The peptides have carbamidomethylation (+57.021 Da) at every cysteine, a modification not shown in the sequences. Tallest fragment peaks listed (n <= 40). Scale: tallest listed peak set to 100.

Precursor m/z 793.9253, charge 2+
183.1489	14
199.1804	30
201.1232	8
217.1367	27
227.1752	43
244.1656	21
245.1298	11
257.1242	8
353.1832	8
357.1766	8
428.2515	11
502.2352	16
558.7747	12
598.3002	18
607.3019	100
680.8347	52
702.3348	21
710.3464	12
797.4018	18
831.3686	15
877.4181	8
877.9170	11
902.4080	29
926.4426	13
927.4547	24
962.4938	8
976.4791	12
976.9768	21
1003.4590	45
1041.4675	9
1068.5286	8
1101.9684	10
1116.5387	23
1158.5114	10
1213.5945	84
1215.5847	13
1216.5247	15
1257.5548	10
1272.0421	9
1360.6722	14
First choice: LLFPLTAQ[+0.9840]HENFR - 99%
Mods: deamidation on Q8
Chemical formula: C74H111N19O20
Calculated monoisotopic mass: 1585.8253 Da
Error: +6.8 ppm
From protein: Ubiquitin carboxyl-terminal hydrolase isozyme L1 (UCHL1, P09936)
Observed mass: 1585.836 Da
Fragment ions: 199.1804 = a_2+; 227.1752 = b_2+; 245.1298 = int FP; 502.2352 = y_8++; 558.7747 = y_9++; 598.3002 = y_10-H2O++; 607.3019 = y_10++; 680.8347 = y_11++; 702.3348 = y_5+; 831.3686 = y_6+; 902.4080 = y_7+; 1003.4590 = y_8+; 1116.5387 = y_9+; 1213.5945 = y_10+; 1360.6722 = y_11+

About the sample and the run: Organism of origin: Homo sapiens. Human cell lysate tryptic digest; online SCX (homemade column, salt steps 5–500 mM plus flow-through) to trap to 50 cm EASY-Spray C18 RP UHPLC, or 1D RP gradients 45–600 min; Q Exactive DDA. Conditions of this sample: run type: fraction series; material: cell lysate tryptic digest; method: 2D SCX-RP UHPLC-MS/MS, long gradients; fraction: SCX 100 mM salt step. Fragmentation by HCD.